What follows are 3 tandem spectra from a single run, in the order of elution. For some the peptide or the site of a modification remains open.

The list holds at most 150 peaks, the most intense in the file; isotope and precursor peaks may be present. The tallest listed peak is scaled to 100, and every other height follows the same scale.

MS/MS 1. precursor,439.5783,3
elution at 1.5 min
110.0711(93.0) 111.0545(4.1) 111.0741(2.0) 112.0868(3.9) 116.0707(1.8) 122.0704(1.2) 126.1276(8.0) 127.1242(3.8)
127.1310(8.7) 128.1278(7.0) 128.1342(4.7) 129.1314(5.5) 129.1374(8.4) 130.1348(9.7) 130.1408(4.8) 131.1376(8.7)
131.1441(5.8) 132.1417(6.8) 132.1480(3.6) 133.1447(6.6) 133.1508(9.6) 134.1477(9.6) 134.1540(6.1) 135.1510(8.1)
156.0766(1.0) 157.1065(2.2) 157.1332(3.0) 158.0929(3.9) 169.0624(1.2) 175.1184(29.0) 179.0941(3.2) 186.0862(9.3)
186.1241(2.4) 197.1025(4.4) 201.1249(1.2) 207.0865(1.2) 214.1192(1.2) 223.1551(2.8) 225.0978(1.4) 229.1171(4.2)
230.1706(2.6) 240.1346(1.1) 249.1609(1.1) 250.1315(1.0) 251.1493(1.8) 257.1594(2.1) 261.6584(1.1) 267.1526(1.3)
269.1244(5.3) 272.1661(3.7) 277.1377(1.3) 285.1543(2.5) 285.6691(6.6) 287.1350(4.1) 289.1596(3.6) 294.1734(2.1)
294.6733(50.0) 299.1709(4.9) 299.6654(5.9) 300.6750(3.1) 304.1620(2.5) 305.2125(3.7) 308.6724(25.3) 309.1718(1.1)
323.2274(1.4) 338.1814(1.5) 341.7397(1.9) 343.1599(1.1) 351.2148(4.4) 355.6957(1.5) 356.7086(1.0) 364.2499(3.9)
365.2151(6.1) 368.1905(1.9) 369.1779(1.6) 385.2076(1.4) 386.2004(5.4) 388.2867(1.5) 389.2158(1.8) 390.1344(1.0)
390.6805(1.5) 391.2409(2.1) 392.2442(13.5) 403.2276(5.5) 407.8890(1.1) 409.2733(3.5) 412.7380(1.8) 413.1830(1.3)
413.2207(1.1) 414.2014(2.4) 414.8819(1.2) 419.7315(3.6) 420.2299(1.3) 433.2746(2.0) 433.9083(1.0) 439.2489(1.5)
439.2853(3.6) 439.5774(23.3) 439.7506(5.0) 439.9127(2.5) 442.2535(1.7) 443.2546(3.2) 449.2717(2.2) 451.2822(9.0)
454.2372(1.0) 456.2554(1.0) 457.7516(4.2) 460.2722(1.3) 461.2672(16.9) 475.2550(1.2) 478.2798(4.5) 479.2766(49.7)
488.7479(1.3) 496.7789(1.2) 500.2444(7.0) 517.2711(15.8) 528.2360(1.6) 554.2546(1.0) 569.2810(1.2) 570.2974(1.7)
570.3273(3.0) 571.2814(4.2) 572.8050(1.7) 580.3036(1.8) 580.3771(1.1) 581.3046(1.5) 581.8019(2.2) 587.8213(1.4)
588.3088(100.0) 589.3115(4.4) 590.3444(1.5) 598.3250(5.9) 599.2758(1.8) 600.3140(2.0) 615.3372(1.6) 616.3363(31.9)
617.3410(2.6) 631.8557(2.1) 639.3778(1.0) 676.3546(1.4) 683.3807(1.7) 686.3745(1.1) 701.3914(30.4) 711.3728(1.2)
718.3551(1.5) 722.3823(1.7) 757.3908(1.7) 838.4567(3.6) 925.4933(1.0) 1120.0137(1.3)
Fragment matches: 175.1184: y1, 304.1620: y2, 403.2276: y3, 517.2711: y4, 588.3088: y5, 701.3914: y6, 838.4567: y7, 419.7315: y7++, 925.4933: y8, 392.2442: b1, 479.2766: b2, 616.3363: b3, 308.6724: b3++, 365.2151: b4++, 457.7516: b6++, 157.1065: y1-H2O, 158.0929: y1-NH3, 287.1350: y2-NH3, 386.2004: y3-NH3, 500.2444: y4-NH3, 250.1315: y4-H2O++, 570.2974: y5-H2O, 571.2814: y5-NH3, 683.3807: y6-H2O, 454.2372: y8-H2O++, 461.2672: b2-H2O, 598.3250: b3-H2O, 299.6654: b3-H2O++, 364.2499: a1, 451.2822: a2, 433.9083: p-NH3+++, 439.5774: p+++, 186.0862: internal-AN, 186.1241: internal-NV-CO, 197.1025: internal-SH-CO, 201.1249: internal-VE-CO, 207.0865: internal-SH-H2O, 214.1192: internal-NV, 223.1551: internal-HI-CO, 225.0978: internal-SH, 229.1171: internal-VE, 251.1493: internal-HI, 285.1543: internal-ANV, 299.1709: internal-IAN, 338.1814: internal-SHI, 343.1599: internal-NVE, 110.0711: imm H, 112.0868: imm R-NH3, 305.2125: cleaved tag, 126.1276: reporter ion, 127.1242: reporter ion, 127.1310: reporter ion, 128.1278: reporter ion, 128.1342: reporter ion, 129.1314: reporter ion, 129.1374: reporter ion, 130.1348: reporter ion, 130.1408: reporter ion, 131.1376: reporter ion, 131.1441: reporter ion, 132.1417: reporter ion, 132.1480: reporter ion, 133.1447: reporter ion, 133.1508: reporter ion, 134.1477: reporter ion, 134.1540: reporter ion, 135.1510: reporter ion, 111.0741: imm H 13C, 309.1718: b3++ 13C, 420.2299: y7++ 13C, 439.9127: p+++ 13C, 589.3115: y5 13C, 617.3410: b3 13C
Proposed peptide: [TMTpro]-SSHIANVER
Confidence in the match: near certain, 99%
Modifications: a TMTpro tag on the N-terminus; Intensity explained: 78%; Peptide ends: one end was not made by the enzyme; Order not shown by the fragments: none

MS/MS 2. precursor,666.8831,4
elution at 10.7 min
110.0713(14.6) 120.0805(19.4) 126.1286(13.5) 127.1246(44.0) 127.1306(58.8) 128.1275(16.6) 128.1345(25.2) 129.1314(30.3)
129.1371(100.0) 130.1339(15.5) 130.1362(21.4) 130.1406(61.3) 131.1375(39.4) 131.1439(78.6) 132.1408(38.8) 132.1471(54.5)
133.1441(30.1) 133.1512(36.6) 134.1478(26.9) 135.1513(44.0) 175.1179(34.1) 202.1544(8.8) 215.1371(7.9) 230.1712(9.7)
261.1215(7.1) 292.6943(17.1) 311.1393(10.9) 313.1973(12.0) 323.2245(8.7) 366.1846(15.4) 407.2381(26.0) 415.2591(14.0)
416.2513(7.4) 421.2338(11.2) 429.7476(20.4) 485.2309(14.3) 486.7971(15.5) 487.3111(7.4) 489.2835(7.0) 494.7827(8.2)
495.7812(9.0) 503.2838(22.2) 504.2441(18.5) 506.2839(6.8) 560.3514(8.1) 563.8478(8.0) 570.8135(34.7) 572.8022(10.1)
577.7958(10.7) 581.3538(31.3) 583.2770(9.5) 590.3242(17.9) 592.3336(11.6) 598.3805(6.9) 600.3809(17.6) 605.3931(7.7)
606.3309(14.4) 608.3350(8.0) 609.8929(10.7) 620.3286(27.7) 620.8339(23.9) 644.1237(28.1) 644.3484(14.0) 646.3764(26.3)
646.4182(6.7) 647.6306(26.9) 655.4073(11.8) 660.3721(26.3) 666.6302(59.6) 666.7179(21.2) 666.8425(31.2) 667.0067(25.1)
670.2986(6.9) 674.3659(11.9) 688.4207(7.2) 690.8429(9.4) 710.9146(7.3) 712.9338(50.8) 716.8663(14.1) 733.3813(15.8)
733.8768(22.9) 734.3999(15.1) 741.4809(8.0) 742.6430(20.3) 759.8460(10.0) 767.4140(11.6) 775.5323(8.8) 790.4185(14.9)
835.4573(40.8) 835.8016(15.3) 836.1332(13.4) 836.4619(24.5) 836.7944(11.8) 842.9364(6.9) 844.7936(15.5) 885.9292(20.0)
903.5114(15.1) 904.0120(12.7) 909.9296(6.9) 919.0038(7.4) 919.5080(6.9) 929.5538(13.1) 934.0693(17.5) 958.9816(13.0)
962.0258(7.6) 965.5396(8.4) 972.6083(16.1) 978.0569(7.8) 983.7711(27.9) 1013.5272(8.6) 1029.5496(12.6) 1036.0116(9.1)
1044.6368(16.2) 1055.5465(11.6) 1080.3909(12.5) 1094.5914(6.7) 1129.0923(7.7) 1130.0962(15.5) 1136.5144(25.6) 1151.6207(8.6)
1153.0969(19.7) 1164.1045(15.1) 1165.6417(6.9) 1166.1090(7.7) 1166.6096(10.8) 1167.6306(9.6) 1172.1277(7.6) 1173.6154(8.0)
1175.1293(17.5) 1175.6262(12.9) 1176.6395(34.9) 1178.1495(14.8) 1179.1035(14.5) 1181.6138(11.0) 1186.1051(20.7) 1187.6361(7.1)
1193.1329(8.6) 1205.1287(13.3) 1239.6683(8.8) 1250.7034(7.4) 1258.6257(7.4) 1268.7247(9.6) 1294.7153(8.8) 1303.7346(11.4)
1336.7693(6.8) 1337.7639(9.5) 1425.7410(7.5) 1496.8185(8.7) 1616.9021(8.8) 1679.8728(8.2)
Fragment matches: 175.1179: y1, 972.6083: y5, 486.7971: y5++, 712.9338: y9++, 903.5114: y12++, 598.3805: b2, 429.7476: b4++, 503.2838: b5++, 1239.6683: b7, 620.3286: b7++, 733.3813: b9++, 655.4073: y8-H2O++, 581.3538: b2-NH3, 421.2338: b4-NH3++, 666.6302: p++++, 110.0713: imm H, 120.0805: imm F, 126.1286: reporter ion, 127.1246: reporter ion, 127.1306: reporter ion, 128.1275: reporter ion, 128.1345: reporter ion, 129.1314: reporter ion, 129.1371: reporter ion, 130.1339: reporter ion, 130.1362: reporter ion, 130.1406: reporter ion, 131.1375: reporter ion, 131.1439: reporter ion, 132.1408: reporter ion, 132.1471: reporter ion, 133.1441: reporter ion, 133.1512: reporter ion, 134.1478: reporter ion, 135.1513: reporter ion, 620.8339: b7++ 13C, 733.8768: b9++ 13C, 904.0120: y12++ 13C
Proposed peptide: [TMTpro]-RHPYFYAPELLFFAK[TMTpro]R at M+1
Confidence in the match: long shot, 35%

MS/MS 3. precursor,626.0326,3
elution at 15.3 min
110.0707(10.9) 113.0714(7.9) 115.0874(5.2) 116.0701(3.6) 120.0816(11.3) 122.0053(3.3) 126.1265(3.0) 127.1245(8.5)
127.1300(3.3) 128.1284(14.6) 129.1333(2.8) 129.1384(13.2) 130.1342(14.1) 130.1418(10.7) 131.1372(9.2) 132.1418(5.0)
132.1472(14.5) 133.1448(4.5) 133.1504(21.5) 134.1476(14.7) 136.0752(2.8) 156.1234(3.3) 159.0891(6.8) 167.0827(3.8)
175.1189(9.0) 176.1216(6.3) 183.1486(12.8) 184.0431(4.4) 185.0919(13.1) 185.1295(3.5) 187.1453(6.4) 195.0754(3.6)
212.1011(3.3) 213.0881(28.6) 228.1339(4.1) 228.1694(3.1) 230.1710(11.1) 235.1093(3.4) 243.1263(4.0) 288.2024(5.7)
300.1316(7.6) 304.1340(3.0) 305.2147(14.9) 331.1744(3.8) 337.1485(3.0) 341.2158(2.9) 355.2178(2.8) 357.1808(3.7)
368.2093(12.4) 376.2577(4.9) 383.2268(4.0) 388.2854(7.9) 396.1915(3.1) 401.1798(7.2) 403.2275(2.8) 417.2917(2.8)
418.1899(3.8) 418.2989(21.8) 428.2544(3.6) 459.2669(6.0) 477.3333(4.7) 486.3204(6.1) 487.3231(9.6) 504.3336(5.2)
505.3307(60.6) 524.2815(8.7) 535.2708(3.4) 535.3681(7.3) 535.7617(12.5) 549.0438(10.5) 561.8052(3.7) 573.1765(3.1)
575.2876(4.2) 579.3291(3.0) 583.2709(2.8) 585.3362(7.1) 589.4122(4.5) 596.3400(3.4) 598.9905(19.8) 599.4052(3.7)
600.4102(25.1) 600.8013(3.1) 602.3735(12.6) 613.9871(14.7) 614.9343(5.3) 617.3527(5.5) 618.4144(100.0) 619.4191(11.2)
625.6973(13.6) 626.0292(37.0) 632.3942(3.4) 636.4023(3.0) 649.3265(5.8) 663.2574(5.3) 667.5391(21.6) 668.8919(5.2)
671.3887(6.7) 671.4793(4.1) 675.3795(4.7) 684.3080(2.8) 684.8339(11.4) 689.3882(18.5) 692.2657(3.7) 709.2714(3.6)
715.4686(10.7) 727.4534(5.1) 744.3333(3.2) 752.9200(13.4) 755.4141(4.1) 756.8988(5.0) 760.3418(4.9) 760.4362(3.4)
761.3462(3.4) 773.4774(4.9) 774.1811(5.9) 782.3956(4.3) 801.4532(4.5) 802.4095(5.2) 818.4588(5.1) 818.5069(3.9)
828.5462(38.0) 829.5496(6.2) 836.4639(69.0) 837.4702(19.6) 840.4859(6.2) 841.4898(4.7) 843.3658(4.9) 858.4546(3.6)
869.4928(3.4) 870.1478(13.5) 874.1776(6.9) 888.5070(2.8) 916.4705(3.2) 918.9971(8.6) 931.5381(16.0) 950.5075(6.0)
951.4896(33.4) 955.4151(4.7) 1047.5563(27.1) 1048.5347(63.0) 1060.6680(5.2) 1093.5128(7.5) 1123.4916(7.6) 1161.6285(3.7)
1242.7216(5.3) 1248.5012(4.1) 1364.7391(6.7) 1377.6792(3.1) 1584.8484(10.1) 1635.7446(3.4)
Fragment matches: 175.1189: y1, 288.2024: y2, 689.3882: y6, 836.4639: y7, 951.4896: y8, 1048.5347: y9, 1161.6285: y10, 418.2989: b1, 505.3307: b2, 618.4144: b3, 715.4686: b4, 828.5462: b5, 585.3362: y5-NH3, 671.3887: y6-H2O, 818.4588: y7-H2O, 487.3231: b2-H2O, 600.4102: b3-H2O, 477.3333: a2, 626.0292: p+++, 185.0919: internal-PN[Deamidated]-CO, 213.0881: internal-PN[Deamidated], 228.1339: internal-LN, 235.1093: internal-FS, 341.2158: internal-LNL, 120.0816: imm F, 305.2147: cleaved tag, 126.1265: reporter ion, 127.1245: reporter ion, 127.1300: reporter ion, 128.1284: reporter ion, 129.1333: reporter ion, 129.1384: reporter ion, 130.1342: reporter ion, 130.1418: reporter ion, 131.1372: reporter ion, 132.1418: reporter ion, 132.1472: reporter ion, 133.1448: reporter ion, 133.1504: reporter ion, 134.1476: reporter ion, 619.4191: b3 13C, 829.5496: b5 13C, 837.4702: y7 13C
Proposed peptide: [TMTpro]-ISLPLPN[Deamidated]FSSLNLR
Confidence in the match: near certain, 99%
Modifications: a TMTpro tag on the N-terminus and deamidation on N7; Intensity explained: 54%; Protein's organism: Homo sapiens; Order not shown by the fragments: S9-N12

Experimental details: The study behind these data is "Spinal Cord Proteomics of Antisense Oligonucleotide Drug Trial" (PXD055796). Sample origin: Homo sapiens. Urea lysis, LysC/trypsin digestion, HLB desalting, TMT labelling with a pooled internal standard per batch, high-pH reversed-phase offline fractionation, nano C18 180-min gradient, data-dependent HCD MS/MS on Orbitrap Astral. Protein digestion was performed with trypsin. Spectra were acquired by HCD fragmentation; the instrument was Orbitrap Astral.